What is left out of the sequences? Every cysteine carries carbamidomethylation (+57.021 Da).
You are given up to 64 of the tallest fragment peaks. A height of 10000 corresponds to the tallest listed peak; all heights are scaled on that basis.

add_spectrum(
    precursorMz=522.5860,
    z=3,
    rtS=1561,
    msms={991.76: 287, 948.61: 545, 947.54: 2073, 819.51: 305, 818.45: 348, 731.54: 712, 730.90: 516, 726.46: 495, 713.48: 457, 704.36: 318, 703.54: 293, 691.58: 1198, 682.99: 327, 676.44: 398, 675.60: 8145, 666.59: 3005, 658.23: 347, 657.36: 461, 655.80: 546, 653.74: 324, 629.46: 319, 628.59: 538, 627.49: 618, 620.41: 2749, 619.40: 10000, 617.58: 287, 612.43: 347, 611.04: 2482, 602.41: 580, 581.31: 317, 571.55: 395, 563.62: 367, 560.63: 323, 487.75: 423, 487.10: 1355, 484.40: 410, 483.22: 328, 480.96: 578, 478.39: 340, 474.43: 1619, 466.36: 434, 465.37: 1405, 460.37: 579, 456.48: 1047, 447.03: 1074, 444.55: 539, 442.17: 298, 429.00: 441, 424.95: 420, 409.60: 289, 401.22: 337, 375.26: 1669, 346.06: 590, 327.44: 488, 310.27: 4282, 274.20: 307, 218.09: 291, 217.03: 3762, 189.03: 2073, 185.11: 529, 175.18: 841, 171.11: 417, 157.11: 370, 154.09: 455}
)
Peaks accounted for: y1 175.18, y2 274.20, y3 375.26, y5 619.40, y5²⁺ 310.27, y10²⁺ 611.04, y11²⁺ 675.60, b2 217.03, b3 346.06, b4 447.03, b6 704.36, b7 818.45, b8 947.54, b8²⁺ 474.43, y1-H2O 157.11, y11-H2O²⁺ 666.59, b8-H2O²⁺ 465.37, a2 189.03, y5 M+1 620.41, b8 M+1 948.61
Assignment: SEETKENEPFTVR
P(correct): 99%
Other candidates: none
Theoretical neutral mass: 1564.7369 Da
Mass error: -0.5 ppm
Intensity explained: 70%
Backbone bonds with an ion: 9 of 12
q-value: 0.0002
Organism: Ovis aries

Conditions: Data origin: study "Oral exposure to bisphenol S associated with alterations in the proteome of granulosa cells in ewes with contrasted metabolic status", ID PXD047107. Organism(s): Ovis aries. The sample: strain: Ile-de-France; material: granulosa cells from preovulatory follicles; fraction: gel band 1. The enzyme used for digestion was trypsin. Run on LTQ Orbitrap Velos. The fragment scans are low resolution (about ±0.5 m/z).